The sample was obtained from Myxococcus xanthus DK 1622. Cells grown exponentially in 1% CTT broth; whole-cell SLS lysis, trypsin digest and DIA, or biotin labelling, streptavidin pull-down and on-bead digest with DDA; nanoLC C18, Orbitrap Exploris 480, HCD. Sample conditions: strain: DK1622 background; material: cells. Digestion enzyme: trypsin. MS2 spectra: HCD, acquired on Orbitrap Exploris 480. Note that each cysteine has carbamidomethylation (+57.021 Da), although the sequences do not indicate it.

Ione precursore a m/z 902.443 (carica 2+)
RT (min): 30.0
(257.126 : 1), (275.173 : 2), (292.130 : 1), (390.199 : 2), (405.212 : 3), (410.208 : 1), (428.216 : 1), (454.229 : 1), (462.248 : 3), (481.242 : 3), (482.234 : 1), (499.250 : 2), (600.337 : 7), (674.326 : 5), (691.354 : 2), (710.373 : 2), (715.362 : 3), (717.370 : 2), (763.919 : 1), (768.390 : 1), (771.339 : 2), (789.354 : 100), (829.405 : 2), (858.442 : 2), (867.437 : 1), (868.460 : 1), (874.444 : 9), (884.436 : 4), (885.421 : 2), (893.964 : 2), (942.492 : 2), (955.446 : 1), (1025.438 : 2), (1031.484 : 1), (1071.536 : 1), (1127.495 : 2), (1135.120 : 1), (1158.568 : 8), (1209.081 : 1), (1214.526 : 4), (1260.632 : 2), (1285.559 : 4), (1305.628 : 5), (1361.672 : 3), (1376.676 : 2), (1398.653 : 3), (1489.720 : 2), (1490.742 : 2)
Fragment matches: 275.173 = y2 +QK | 390.199 = y3 +D | 600.337 = y5 +PL | 715.362 = y6 +D | 829.405 = y7 +N | 942.492 = y8 +L | 1071.536 = y9 +E | 1158.568 = y10 +S | 1305.628 = y11 +F | 1376.676 = y12 +A | 428.216 = b4 | 499.250 = b5 +A | 410.208 = b4-18 | 481.242 = b5-18
Putative peptide: EIANAFSELNDPLDQK, probability 99%
PTMs: none | Formula: C78H122N20O29 | Calculated monoisotopic mass: 1802.8687 Da | Cleavages seen: 10 of 15 | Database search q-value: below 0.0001 | Protein's organism: Myxococcus xanthus | Stretches of unproven order: E1-N4, P12-L13, Q15-K16